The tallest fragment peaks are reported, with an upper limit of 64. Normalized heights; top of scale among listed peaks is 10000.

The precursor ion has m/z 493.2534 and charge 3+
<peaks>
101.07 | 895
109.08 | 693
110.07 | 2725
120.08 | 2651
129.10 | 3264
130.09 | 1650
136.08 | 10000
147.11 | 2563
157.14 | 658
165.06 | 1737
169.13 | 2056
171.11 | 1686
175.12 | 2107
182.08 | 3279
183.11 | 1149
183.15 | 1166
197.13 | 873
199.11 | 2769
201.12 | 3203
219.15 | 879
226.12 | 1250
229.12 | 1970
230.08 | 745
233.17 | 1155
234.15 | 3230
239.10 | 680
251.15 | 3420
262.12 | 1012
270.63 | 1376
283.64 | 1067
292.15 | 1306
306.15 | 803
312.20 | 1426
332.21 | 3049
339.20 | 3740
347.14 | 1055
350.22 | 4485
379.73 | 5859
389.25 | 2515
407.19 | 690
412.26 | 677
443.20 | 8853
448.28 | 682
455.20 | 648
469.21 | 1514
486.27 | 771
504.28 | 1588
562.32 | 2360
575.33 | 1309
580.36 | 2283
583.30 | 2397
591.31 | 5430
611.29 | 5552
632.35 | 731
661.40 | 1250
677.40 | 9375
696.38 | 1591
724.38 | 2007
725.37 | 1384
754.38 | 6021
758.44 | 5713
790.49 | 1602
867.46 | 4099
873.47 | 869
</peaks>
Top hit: GRDNPALYSDTIR [99%]
Calculated mass: 1476.7321 Da
Cleavages seen: 8 of 12
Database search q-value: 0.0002
Protein's organism: Saccharomyces cerevisiae
Measured neutral mass: 1476.738 Da
Order taken from the database: G1-N4, T11-I12
Assignments: {"y1": 175.12, "y3": 389.25, "y4": 504.28, "y5": 591.31, "y6": 754.38, "y7": 867.46, "b4": 443.20, "b5++": 270.63, "b6": 611.29, "b6++": 306.15, "b7": 724.38, "y4-H2O": 486.27, "b5-NH3++": 262.12, "a6": 583.30, "a7": 696.38, "immonium Y": 136.08}

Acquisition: The biological source of the sample is Saccharomyces cerevisiae. Sample details: material: mitochondria; genotype: fmp40 deletion; method: Orbitrap Exploris 480, DDA positive mode. Proteins were proteolysed with trypsin. Which fragmentation method? HCD.